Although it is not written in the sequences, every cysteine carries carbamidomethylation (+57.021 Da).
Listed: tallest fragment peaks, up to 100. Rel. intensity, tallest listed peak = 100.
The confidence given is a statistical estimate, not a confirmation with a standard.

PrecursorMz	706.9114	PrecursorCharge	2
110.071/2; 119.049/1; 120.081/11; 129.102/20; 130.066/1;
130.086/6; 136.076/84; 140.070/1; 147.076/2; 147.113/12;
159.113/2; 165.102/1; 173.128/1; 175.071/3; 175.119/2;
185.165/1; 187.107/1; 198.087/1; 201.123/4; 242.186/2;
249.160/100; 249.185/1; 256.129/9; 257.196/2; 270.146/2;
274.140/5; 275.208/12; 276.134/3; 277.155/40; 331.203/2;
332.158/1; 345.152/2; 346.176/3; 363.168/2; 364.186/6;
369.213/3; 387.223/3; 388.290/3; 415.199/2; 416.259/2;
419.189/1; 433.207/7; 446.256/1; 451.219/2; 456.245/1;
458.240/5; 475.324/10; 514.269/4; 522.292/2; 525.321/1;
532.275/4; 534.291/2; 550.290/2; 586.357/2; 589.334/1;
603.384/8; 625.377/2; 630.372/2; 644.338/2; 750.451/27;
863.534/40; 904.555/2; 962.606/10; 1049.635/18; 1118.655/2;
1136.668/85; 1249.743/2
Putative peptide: YLSSVLFQSIKK, secure, 99%
Modifications: none | Precursor error: +0.5 ppm | Share of listed intensity explained: 92% | Bonds covered: 11 of 11 | Source protein: Cysteine synthase (LOC100834135, A0A0Q3HC79) | Taxon: Brachypodium distachyon | Precursor neutral mass: 1411.808 Da | Order taken from the database: none
Identified fragments: 120.08 -> Imm-F | 129.10 -> y1-H2O | 130.09 -> y1-NH3 | 136.08 -> Imm-Y | 147.08 -> internal-SS-CO | 147.11 -> y1 | 159.11 -> internal-SV-CO | 173.13 -> internal-LS-CO | 175.07 -> internal-SS | 187.11 -> internal-SV | 201.12 -> internal-LS | 242.19 -> internal-IK | 249.16 -> a2 | 256.13 -> internal-SSV-H2O | 257.20 -> y2-H2O | 274.14 -> internal-SSV | 275.21 -> y2 | 276.13 -> internal-FQ | 277.16 -> b2 | 346.18 -> b3-H2O | 363.17 -> internal-FQS | 364.19 -> b3 | 387.22 -> internal-LSSV | 388.29 -> y3 | 433.21 -> b4-H2O | 451.22 -> b4 | 475.32 -> y4 | 522.29 -> a5 | 525.32 -> y9^2+ | 532.28 -> b5-H2O | 550.29 -> b5 | 586.36 -> y5-NH3 | 603.38 -> y5 | 625.38 -> y11^2+ | 750.45 -> y6 | 863.53 -> y7 | 962.61 -> y8 | 1049.64 -> y9 | 1118.66 -> y10-H2O | 1136.67 -> y10 | 1249.74 -> y11

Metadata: This one is from Brachypodium distachyon. Experimental condition: material: leaf; health: healthy; extract: co-immunoprecipitation eluate, in-gel trypsin digest. Protein cleavage by trypsin. The mass spectrometer was Q Exactive HF. Fragment m/z values are singly charged equivalents where a charge could be assigned, and as recorded otherwise.